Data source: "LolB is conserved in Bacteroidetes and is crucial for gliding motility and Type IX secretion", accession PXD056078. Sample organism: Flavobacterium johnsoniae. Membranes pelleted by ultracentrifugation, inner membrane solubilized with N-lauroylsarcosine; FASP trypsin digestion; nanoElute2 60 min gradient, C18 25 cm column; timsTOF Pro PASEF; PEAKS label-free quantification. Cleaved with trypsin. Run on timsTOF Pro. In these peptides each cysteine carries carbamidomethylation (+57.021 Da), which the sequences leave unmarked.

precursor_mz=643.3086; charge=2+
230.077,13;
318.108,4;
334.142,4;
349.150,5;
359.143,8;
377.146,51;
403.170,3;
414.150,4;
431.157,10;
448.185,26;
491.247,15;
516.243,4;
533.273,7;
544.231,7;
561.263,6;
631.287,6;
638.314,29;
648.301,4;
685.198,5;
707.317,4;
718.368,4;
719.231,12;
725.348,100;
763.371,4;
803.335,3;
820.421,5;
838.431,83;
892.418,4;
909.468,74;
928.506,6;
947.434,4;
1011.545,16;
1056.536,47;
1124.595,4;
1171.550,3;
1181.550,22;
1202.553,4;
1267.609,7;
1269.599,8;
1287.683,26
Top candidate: NDFALSFNETK
Probability: 0.99
Modified residues: none | Chemical formula: C57H84N14O20 | Calculated mass: 1284.5986 Da | Matched intensity: 73% | Backbone bonds with an ion: 6 of 10 | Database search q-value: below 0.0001 | Protein match: Iron complex outermembrane recepter protein (SAMN05444388_101451, A0A1M5GK54) | Precursor neutral mass: 1284.603 Da | Order taken from the database: N1-D2, N8-K11
Peak labels: b2 = 230.08, internal DFA = 334.14, a3 = 349.15, b3 = 377.15, b4-NH3 = 431.16, b4 = 448.19, y4 = 491.25, a5 = 533.27, b5 = 561.26, y5 = 638.31, b6 = 648.30, y6 = 725.35, y7-H2O = 820.42, y7 = 838.43, y8 = 909.47, y9 = 1056.54